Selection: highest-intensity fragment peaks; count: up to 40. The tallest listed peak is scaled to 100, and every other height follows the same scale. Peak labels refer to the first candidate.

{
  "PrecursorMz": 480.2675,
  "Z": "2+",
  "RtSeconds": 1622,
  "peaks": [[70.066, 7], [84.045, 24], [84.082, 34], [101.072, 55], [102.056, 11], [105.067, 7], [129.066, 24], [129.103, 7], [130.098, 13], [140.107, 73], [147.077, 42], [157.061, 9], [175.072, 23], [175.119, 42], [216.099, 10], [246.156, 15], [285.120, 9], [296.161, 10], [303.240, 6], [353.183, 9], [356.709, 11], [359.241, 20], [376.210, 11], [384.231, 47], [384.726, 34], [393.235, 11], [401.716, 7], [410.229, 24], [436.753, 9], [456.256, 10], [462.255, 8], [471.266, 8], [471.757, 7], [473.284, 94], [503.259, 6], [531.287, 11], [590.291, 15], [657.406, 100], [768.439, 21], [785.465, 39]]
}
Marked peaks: 175.119 y1 | 359.241 y2 | 473.284 y3 | 657.406 y4 | 785.465 y5 | 393.235 y5++ | 436.753 y6++ | 175.072 b2 | 456.256 y3-NH3 | 768.439 y5-NH3 | 384.726 y5-NH3++ | 157.061 b2-H2O | 285.120 b3-H2O | 147.077 a2 | 471.266 precursor-H2O++ | 471.757 precursor-NH3++ | 216.099 internal SQ | 84.045 imm Q-NH3 | 101.072 imm Q
Assignment: SSQK[+56.0262]NK[+56.0262]R
Confidence: 90%
Modified residues: propionylation on K4 and propionylation on K6 | Bonds covered: 6 of 6 | Protein match: PCI domain-containing protein 2 (PCID2, Q5JVF3) | Protein positions: 243-249 | Residues the ladder does not order: none

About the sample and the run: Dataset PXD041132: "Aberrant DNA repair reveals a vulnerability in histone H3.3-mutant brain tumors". The sample was obtained from Homo sapiens. Conditions of this sample: strain: U2OS; material: cells (histone gel bands from total extract). Peptides were generated by digestion with trypsin. Run on Q Exactive HF, fragmented with HCD.